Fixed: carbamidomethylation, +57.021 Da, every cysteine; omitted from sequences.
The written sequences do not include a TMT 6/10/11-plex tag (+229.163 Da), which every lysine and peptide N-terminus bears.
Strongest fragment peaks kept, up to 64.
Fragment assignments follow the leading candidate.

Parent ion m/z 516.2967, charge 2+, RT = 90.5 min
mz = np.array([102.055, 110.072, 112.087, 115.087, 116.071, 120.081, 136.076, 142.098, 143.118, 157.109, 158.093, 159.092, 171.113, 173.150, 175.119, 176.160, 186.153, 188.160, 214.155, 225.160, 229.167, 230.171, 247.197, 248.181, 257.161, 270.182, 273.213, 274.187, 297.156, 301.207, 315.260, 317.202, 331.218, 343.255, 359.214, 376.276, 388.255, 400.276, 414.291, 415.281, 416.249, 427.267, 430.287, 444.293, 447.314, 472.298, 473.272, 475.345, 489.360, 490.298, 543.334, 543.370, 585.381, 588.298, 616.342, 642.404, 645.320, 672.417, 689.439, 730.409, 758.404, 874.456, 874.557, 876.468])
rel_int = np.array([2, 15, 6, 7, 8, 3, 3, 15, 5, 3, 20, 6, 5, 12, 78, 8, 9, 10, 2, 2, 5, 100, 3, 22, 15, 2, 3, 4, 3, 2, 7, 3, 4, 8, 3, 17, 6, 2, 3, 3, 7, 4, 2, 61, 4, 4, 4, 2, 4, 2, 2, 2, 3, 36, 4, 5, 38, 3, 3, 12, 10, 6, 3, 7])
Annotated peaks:
175.119	y1
274.187	y2
444.293	y4
616.342	y6
416.249	b1
473.272	b2
588.298	b3
645.320	b4
758.404	b5
157.109	y1-H2O
158.093	y1-NH3
257.161	y2-NH3
427.267	y4-NH3
388.255	a1
730.409	a5
143.118	internal GI-CO
171.113	internal GI
270.182	internal GIV
112.087	immonium R-NH3
159.092	immonium W
230.171	whole tag
Putative peptide: WGDGIVR (99%)
Formula: C44[13C]4H75N12[15N]O12 | Mass error: +2.5 ppm | Intensity explained: 64% | Precursor neutral mass: 1030.579 Da | Order taken from the database: none

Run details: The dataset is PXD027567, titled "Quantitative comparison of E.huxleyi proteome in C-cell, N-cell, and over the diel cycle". Sample species: Emiliania huxleyi. Digestion protease: trypsin. MS/MS on Q Exactive HF, fragmentation by HCD.